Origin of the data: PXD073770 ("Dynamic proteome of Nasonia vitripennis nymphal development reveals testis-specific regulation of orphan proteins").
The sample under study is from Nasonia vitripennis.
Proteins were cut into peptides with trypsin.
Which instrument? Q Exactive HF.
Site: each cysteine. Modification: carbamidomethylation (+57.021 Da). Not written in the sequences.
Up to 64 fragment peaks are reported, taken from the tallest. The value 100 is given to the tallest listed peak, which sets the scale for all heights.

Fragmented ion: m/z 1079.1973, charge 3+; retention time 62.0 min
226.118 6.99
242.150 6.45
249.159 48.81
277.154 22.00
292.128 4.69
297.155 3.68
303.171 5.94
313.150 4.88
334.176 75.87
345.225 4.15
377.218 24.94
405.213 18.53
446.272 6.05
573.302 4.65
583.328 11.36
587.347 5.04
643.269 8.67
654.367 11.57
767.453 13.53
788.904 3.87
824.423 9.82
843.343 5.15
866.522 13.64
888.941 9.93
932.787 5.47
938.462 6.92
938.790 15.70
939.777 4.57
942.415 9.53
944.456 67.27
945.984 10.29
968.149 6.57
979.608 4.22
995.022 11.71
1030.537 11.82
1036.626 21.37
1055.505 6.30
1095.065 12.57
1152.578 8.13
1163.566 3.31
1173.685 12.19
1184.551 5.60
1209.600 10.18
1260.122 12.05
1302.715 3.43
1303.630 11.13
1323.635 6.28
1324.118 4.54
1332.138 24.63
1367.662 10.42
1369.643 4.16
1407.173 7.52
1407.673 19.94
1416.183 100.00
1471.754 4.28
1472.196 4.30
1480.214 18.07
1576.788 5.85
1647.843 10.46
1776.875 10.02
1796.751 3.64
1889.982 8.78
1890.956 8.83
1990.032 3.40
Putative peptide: YIGAPAGSTNDEAVIEACNEHGIVLAHTGIR, 0.99
Calculated monoisotopic mass: 3234.5728 Da
Precursor error: -0.8 ppm
Explained intensity: 76%
Bond coverage: 26 of 30
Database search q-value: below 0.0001
Source protein: Bifunctional purine biosynthesis protein ATIC (100116524, A0A7M7IVY6)
Organism: Nasonia vitripennis
Observed mass: 3234.570 Da
Order taken from the database: Y1-I2, C18-N19, G29-R31
Ion assignments:
226.118 6.99 (int. GAP)
242.150 6.45 (int. IGA)
249.159 48.81 (a2)
277.154 22.00 (b2)
292.128 4.69 (?)
297.155 3.68 (int. GAPA)
303.171 5.94 (?)
313.150 4.88 (int. PAGS)
334.176 75.87 (b3)
345.225 4.15 (y3)
377.218 24.94 (a4)
405.213 18.53 (b4)
446.272 6.05 (y4)
573.302 4.65 (b6)
583.328 11.36 (y5)
587.347 5.04 (y11++)
643.269 8.67 (?)
654.367 11.57 (y6)
767.453 13.53 (y7)
788.904 3.87 (y14++)
824.423 9.82 (y15++)
843.343 5.15 (?)
866.522 13.64 (y8)
888.941 9.93 (y16++)
932.787 5.47 (?)
938.462 6.92 (?)
938.790 15.70 (?)
939.777 4.57 (?)
942.415 9.53 (?)
944.456 67.27 (?)
945.984 10.29 (?)
968.149 6.57 (?)
979.608 4.22 (y9)
995.022 11.71 (y18++)
1030.537 11.82 (y19++)
1036.626 21.37 (y10)
1055.505 6.30 (?)
1095.065 12.57 (y20++)
1152.578 8.13 (y21++)
1163.566 3.31 (?)
1173.685 12.19 (y11)
1184.551 5.60 (?)
1209.600 10.18 (y22++)
1260.122 12.05 (y23++)
1302.715 3.43 (y12)
1303.630 11.13 (y24++)
1323.635 6.28 (y25-NH3++)
1324.118 4.54 (?)
1332.138 24.63 (y25++)
1367.662 10.42 (y26++)
1369.643 4.16 (?)
1407.173 7.52 (y27-H2O++)
1407.673 19.94 (y27-NH3++)
1416.183 100.00 (y27++)
1471.754 4.28 (?)
1472.196 4.30 (?)
1480.214 18.07 (y29++)
1576.788 5.85 (y14)
1647.843 10.46 (y15)
1776.875 10.02 (y16)
1796.751 3.64 (?)
1889.982 8.78 (y17)
1890.956 8.83 (?)
1990.032 3.40 (?)